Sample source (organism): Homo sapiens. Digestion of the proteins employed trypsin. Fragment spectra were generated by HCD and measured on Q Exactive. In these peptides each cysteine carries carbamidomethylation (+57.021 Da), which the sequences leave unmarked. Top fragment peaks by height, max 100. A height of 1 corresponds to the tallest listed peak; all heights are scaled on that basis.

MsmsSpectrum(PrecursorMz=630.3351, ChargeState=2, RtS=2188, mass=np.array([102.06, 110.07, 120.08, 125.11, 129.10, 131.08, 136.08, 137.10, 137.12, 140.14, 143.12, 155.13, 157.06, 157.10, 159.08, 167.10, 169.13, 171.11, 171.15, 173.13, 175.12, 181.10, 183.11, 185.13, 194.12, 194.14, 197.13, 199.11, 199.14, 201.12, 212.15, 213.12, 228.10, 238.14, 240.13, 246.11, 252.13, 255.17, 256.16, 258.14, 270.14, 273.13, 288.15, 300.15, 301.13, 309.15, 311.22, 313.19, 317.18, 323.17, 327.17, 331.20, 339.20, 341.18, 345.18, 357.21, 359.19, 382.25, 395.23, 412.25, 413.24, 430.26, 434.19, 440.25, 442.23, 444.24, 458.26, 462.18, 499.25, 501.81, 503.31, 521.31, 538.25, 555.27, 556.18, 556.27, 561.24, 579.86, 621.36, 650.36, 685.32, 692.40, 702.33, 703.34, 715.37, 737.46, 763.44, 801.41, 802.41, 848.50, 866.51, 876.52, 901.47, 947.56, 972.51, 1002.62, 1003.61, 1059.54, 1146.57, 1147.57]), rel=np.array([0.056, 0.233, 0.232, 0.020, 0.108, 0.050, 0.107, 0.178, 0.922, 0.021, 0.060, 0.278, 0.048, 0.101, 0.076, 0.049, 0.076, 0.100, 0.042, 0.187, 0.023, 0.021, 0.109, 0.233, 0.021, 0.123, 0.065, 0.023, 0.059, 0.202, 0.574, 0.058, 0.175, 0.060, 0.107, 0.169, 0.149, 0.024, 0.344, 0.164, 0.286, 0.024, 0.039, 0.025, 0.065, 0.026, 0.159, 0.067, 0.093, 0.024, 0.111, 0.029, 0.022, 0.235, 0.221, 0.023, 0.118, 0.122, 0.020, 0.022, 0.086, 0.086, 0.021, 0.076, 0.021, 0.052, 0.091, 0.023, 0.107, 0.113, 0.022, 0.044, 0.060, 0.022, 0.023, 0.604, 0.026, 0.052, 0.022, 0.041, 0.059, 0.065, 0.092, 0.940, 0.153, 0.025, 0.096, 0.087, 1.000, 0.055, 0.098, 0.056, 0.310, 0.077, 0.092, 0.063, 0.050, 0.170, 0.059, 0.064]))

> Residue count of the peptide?
Residues: 13.

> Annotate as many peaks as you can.
| m/z | ion |
|---|---|
| 185.13 | y1 +R[+10.0083] |
| 256.16 | y2 +A |
| 442.23 | y4 +GE |
| 499.25 | y5 +G |
| 556.27 | y6 +G |
| 703.34 | y7 +F |
| 802.41 | y8 +V |
| 901.47 | y9 +V |
| 972.51 | y10 +A |
| 1059.54 | y11 +S |
| 1146.57 | y12 +S |
| 201.12 | b2 +LS |
| 288.15 | b3 +S |
| 359.19 | b4 +A |
| 458.26 | b5 +V |
| 183.11 | b2-H2O |
| 270.14 | b3-H2O |
| 341.18 | b4-H2O |
| 440.25 | b5-H2O |
| 173.13 | a2 |
| 430.26 | a5 |
| 131.08 | int SA-CO |
| 143.12 | int AV-CO |
| 159.08 | int SA |
| 171.11 | int AV |
| 171.15 | int VV-CO |
| 199.14 | int VV |
| 228.10 | int SSA-H2O |
| 240.13 | int SAV-H2O |
| 246.11 | int SSA |
| 258.14 | int SAV |
| 345.18 | int SSAV |
| 357.21 | int SAVV |
| 102.06 | E immonium |
| 120.08 | F immonium |
| 1147.57 | y12 isotope |

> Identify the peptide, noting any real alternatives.
LSSAVVFGGGEAR[+10.0083] (confidence 0.99)

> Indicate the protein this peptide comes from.
Nibrin (NBN, O60934), residues 238 to 250.